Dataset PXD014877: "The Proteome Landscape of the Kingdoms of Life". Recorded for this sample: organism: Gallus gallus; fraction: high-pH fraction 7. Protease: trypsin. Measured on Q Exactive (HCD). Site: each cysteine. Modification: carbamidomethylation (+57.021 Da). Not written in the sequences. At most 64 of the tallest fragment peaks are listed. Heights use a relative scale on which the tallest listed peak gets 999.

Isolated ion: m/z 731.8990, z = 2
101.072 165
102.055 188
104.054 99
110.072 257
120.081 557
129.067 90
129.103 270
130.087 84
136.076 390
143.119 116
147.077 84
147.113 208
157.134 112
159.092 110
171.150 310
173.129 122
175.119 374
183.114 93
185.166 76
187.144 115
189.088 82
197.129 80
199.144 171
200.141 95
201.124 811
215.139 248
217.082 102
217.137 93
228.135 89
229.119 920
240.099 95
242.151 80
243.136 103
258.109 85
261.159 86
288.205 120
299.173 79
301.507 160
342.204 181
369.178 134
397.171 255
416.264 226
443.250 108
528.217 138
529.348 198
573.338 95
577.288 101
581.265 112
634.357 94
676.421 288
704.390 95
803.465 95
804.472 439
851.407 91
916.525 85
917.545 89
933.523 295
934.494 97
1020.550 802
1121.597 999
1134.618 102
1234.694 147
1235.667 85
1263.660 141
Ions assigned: y1 175.119; y2 288.205; y3 416.264; y4 529.348; y5 676.421; y6 804.472; y7 933.523; y8 1020.550; y9 1121.597; y10 1234.694; b2 229.119; b3 342.204; b4 443.250; a2 201.124; int. LT-CO 187.144; int. TS 189.088; int. LT-H2O 197.129; int. LT 215.139; int. SE 217.082; int. EQ-H2O 240.099; int. IQ 242.151; int. EQ 258.109; int. FI 261.159; imm Q 101.072; imm E 102.055; imm F 120.081
Best hit: DLLTSEQFIQLR, probability 0.99
PTMs: none
Chemical formula: C65H107N17O21
Monoisotopic mass: 1461.7827 Da
Mass error: +0.5 ppm
Intensity explained: 61%
Backbone bonds with an ion: 10 of 11
Stretches of unproven order: D1-L2